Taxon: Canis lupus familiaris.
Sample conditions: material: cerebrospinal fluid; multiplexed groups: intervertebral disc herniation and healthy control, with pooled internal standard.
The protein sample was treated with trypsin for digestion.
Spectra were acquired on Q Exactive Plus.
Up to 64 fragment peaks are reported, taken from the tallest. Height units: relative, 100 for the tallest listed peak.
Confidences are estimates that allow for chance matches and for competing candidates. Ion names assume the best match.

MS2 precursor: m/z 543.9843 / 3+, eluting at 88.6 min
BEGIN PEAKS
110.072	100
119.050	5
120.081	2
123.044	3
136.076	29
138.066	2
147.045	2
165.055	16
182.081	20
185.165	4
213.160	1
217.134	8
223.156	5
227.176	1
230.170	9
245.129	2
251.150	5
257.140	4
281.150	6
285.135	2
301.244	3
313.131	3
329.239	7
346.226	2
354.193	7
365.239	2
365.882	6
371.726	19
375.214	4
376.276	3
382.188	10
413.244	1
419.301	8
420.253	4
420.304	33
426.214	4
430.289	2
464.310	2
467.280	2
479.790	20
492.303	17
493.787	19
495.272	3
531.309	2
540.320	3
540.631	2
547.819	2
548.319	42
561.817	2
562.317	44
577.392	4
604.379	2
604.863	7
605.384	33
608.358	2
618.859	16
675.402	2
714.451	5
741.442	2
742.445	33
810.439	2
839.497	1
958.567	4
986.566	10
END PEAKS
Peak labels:
110.072  imm H
562.317  b_7(2+)
742.445  b_4
605.384  b_3
136.076  imm Y
182.081  y_1
493.787  b_6(2+)
371.726  b_4(2+)
492.303  b_2
618.859  b_8(2+)
986.566  b_6
382.188  HPF internal
230.170  whole tag
217.134  PF-28 internal
329.239  b_1
281.150  y_2
251.150  IH internal
223.156  IH-28 internal
714.451  a_4
420.253  b_5(2+)
577.392  a_3
958.567  a_6
257.140  FH-28 internal
185.165  LV-28 internal
495.272  IHPF internal
301.244  a_1
675.402  b_9(2+)
608.358  PFHLL internal
120.081  imm F
285.135  FH internal
245.129  PF internal
464.310  a_2
839.497  b_5
213.160  LV internal
227.176  LL internal
Candidates:
- (tmt)-VYIHPFHLLVY (99%)
Modifications: a TMT 6/10/11-plex tag on the N-terminus
Formula: C80[13C]4H121N16[15N]O16
Share of listed intensity explained: 70%
Measured neutral mass: 1628.931 Da
Cleavage: one end was not made by the enzyme